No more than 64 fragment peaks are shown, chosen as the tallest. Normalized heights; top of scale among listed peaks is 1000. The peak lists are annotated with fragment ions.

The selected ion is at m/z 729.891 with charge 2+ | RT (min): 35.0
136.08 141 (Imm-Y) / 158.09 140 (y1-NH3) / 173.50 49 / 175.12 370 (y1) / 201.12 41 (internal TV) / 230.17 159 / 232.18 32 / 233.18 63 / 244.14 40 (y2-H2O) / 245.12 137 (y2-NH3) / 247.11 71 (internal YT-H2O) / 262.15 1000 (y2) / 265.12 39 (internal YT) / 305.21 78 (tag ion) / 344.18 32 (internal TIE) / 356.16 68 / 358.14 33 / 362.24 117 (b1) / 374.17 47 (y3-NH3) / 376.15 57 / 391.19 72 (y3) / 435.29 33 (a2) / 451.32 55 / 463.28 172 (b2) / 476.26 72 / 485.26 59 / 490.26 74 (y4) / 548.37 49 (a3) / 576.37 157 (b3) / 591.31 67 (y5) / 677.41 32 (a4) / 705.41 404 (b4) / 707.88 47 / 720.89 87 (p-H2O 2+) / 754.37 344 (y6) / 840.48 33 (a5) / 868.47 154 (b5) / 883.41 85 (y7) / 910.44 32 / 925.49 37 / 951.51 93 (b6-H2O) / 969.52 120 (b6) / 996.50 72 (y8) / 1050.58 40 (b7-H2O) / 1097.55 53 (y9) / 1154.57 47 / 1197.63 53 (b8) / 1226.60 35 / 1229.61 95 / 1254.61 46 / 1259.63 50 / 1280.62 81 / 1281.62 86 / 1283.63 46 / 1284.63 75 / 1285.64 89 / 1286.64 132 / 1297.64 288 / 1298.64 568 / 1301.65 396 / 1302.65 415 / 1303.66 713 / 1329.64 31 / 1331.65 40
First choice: [TMTpro]-GTIEYTVESR 99%
Theoretical neutral mass: 1457.7687 Da
Share of listed intensity explained: 53%
Backbone bonds with an ion: 9 of 9
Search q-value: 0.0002
Protein match: Oxidation resistance protein 1 (Oxr1, Q4V8B0)
Protein positions: 89-98
Organism: Rattus norvegicus
Measured neutral mass: 1457.767 Da
Order taken from the database: none

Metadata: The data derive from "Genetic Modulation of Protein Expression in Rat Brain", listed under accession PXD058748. The sample is from Rattus norvegicus. Sample details: material: whole brain. Digestion protease: trypsin. For these measurements the instrument was Orbitrap Fusion and fragmentation was done by HCD.